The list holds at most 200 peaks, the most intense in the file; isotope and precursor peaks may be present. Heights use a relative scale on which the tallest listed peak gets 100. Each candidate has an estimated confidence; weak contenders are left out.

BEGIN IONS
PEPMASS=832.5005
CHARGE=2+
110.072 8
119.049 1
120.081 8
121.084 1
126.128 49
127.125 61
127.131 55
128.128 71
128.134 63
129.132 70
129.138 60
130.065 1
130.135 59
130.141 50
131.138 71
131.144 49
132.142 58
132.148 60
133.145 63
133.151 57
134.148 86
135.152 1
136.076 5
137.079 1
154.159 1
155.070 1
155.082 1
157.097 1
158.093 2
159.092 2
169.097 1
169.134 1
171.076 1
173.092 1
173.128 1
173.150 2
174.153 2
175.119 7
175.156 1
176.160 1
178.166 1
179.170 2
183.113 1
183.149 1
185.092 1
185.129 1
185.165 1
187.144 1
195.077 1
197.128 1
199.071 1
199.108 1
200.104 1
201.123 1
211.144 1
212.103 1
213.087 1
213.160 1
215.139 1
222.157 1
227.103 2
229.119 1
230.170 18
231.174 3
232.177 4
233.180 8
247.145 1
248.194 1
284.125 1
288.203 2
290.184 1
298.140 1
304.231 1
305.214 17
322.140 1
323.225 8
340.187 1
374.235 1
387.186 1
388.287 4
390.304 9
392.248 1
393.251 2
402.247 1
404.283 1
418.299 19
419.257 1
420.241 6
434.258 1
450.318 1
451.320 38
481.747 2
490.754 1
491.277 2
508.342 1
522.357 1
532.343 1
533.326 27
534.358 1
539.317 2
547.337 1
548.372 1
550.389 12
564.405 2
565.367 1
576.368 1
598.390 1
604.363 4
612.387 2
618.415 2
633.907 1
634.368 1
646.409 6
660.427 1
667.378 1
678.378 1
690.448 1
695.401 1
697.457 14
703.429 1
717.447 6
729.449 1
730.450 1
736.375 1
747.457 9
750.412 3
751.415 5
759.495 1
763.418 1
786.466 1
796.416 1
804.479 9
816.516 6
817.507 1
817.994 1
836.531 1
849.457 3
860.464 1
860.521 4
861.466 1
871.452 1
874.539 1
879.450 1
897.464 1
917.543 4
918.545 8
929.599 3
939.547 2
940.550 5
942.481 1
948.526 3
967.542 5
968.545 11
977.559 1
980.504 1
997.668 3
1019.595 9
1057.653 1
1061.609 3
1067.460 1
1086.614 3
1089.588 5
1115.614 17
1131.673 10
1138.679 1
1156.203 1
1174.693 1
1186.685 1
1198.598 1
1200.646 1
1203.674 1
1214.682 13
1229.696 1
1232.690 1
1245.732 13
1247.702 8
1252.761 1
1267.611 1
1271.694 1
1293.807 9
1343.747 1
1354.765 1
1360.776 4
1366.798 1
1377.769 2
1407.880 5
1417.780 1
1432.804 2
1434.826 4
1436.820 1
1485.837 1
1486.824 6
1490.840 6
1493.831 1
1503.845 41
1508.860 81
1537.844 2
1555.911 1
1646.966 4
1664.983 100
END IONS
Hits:
1. (+304.21)-IDLTGYFVK(+304.21) 99%
Mods: a TMTpro tag on the N-terminus and a TMTpro tag on K9
Mass error: +1.4 ppm
Matched intensity: 67%
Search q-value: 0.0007
Protein's organism: Python bivittatus
Measured neutral mass: 1662.986 Da
Assigned peaks: 120.081 -> immonium F, 121.084 -> immonium F+i, 126.128 -> reporter ion, 127.125 -> reporter ion, 127.131 -> reporter ion, 128.128 -> reporter ion, 128.134 -> reporter ion, 129.132 -> reporter ion, 129.138 -> reporter ion, 130.135 -> reporter ion, 130.141 -> reporter ion, 131.138 -> reporter ion, 131.144 -> reporter ion, 132.142 -> reporter ion, 132.148 -> reporter ion, 133.145 -> reporter ion, 133.151 -> reporter ion, 134.148 -> reporter ion, 135.152 -> reporter ion, 136.076 -> immonium Y, 137.079 -> immonium Y+i, 305.214 -> tag ion, 322.140 -> int(TGY), 387.186 -> int(DLTG), 390.304 -> a1, 418.299 -> b1, 451.320 -> y1, 533.326 -> b2, 550.389 -> y2, 618.415 -> a3, 646.409 -> b3, 697.457 -> y3, 729.449 -> b4-H2O, 747.457 -> b4, 786.466 -> b5-H2O, 804.479 -> b5, 860.521 -> y4, 917.543 -> y5, 939.547 -> a6, 967.542 -> b6, 1131.673 -> y7

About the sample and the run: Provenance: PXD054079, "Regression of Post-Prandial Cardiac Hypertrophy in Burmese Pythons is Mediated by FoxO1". Source organism: Python bivittatus. Sample details: material: heart ventricle tissue; mixed: pooled feeding timepoints (TMT multiplex). The peptides result from digestion with trypsin. Spectrometer: Q Exactive HF-X. Charge deconvolution was applied to those fragments whose charge was readable.